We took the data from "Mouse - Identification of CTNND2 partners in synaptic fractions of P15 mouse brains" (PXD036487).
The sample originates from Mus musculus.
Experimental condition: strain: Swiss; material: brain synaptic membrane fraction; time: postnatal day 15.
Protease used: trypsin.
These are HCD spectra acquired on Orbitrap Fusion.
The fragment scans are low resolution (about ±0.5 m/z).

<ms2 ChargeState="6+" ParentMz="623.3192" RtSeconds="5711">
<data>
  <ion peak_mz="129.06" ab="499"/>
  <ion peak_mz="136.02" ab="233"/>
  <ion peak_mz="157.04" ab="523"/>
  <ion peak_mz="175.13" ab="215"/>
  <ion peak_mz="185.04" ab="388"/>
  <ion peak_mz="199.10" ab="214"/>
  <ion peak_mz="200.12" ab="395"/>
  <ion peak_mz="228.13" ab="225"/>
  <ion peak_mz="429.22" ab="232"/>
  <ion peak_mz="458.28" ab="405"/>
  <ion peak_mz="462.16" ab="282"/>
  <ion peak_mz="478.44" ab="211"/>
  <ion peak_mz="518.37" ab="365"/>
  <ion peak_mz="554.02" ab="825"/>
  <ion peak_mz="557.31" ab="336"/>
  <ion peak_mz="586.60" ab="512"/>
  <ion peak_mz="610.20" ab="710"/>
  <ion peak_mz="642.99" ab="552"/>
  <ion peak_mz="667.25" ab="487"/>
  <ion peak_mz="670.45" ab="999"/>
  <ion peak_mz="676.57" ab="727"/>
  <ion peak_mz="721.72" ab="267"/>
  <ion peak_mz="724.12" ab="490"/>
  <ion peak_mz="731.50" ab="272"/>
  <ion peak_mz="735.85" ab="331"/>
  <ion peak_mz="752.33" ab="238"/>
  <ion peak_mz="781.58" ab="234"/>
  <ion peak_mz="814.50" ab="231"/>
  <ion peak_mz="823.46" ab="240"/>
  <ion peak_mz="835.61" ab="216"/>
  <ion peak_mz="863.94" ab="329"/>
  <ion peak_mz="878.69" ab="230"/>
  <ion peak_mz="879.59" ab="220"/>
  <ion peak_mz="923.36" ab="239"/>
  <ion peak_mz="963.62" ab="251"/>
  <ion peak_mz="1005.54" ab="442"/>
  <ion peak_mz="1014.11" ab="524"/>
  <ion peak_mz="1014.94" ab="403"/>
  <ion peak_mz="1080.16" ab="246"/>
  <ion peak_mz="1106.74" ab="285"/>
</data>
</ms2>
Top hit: QALEDLEKTSGHDHPDVATMLNILALVYRDQNK
Posterior probability: 90%
Mods: none
Elemental formula: C161H260N46O54S
Theoretical neutral mass: 3733.8734 Da
Precursor mass error: -0.5 ppm
Order not shown by the fragments: Q1-A2, L3-D5, E7-L21, Y28-K33
Marked peaks:
129.06  y1-18
136.02  Imm-Y
200.12  b2
462.16  y7^2
518.37  y8^2
554.02  y9^2
557.31  b5
667.25  y11^2
670.45  b6
724.12  y12^2
781.58  b14^2 or b7-18
823.46  y6
878.69  b16-18^2
923.36  y16-18^2
963.62  b18-18^2
1014.11  b19-18^2
1106.74  y9